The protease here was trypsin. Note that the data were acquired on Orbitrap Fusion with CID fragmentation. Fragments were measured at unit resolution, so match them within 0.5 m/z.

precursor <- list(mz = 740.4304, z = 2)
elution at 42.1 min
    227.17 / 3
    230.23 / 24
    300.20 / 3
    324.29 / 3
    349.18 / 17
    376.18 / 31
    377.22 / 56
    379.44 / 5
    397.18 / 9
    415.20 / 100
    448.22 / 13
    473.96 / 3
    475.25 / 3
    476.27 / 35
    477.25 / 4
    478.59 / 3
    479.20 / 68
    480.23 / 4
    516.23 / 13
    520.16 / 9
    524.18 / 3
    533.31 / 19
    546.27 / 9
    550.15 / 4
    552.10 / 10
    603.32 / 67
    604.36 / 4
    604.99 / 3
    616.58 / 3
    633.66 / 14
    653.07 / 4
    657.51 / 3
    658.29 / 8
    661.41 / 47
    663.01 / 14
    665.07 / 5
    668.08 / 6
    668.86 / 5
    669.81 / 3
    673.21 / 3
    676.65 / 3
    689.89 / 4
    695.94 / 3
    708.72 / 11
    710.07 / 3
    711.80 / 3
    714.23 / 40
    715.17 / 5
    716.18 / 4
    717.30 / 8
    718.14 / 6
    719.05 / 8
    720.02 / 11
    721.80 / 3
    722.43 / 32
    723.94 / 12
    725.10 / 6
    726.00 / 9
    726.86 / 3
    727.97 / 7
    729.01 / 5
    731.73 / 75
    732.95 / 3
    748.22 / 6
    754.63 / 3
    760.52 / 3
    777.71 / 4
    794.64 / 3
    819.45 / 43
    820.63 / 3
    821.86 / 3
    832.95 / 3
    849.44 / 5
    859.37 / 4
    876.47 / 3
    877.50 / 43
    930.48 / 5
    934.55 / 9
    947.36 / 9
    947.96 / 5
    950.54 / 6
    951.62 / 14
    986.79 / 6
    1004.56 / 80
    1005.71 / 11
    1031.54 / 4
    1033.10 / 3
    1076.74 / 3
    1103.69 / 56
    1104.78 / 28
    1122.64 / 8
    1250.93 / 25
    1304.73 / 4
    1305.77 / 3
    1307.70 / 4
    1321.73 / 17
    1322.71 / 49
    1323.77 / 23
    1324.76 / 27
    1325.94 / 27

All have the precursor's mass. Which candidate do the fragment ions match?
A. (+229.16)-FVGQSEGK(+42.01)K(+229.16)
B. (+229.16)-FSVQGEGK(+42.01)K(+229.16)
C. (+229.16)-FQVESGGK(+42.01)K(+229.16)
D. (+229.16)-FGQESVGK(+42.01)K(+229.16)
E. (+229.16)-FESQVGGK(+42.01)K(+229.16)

A, that is, (+229.16)-FVGQSEGK(+42.01)K(+229.16). Matched ions (b and y): 16 for A, 10 for B, 13 for C, 10 for D and 11 for E.

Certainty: 99%
Annotation:
  376.18 y1+ +K(+229.16)
  546.27 y2+ +K(+42.01)
  603.32 y3+ +G
  819.45 y5+ +SE
  1004.56 y7+ +GQ
  1103.69 y8+ +V
  377.22 b1+ +(+229.16)-F
  476.27 b2+ +V
  533.31 b3+ +G
  661.41 b4+ +Q
  877.50 b6+ +SE
  934.55 b7+ +G
  930.48 y6-NH3+
  859.37 b6-H2O+
  349.18 a1+
  448.22 a2+
  849.44 a6+
  731.73 prec-H2O++
  477.25 b2+ isotope
  604.36 y3+ isotope
  820.63 y5+ isotope
  1005.71 y7+ isotope
  1104.78 y8+ isotope